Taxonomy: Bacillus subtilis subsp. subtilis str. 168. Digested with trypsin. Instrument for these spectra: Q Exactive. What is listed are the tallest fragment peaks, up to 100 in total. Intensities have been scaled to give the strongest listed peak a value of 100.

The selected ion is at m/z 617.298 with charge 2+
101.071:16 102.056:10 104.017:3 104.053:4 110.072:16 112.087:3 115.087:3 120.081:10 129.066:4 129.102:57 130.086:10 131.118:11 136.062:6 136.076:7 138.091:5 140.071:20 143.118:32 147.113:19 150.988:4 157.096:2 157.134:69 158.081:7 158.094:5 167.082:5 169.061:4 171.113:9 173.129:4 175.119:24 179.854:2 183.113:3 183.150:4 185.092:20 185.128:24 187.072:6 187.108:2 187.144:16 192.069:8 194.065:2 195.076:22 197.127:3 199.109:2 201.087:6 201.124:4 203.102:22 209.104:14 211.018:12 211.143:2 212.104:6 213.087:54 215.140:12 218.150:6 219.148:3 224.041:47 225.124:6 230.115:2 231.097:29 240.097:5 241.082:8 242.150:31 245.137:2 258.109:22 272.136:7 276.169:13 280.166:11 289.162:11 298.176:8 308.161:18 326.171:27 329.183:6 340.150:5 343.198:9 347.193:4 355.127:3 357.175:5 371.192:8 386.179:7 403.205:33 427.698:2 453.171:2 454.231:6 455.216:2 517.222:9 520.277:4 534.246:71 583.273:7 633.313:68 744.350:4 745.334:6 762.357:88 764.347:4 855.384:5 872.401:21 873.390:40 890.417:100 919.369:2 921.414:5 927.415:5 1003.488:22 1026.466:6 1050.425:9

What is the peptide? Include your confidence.
ETIQEVMNNR
Estimated confidence: very strong

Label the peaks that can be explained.
890.417: y_7
762.357: y_6
534.246: y_4
633.313: y_5
213.087: b_2-H2O
873.390: y_7-NH3
403.205: y_3
242.150: int IQ
231.097: b_2
326.171: b_3-H2O
175.119: y_1
258.109: int QE
203.102: a_2
872.401: y_7-H2O
187.144: int TI-CO
101.071: imm(Q)
215.140: int TI
289.162: y_2
102.056: a_1
343.198: int TIQ
517.222: y_4-NH3
371.192: int IQE
583.273: b_5-H2O
272.136: y_2-NH3
386.179: y_3-NH3
454.231: b_4-H2O
745.334: y_6-NH3
357.175: int QEV
927.415: b_8-H2O
240.097: int QE-H2O
158.094: y_1-NH3
104.053: imm(M)
744.350: y_6-H2O
197.127: int TI-H2O
112.087: imm(R-NH3)
230.115: int QE-CO
455.216: b_4-NH3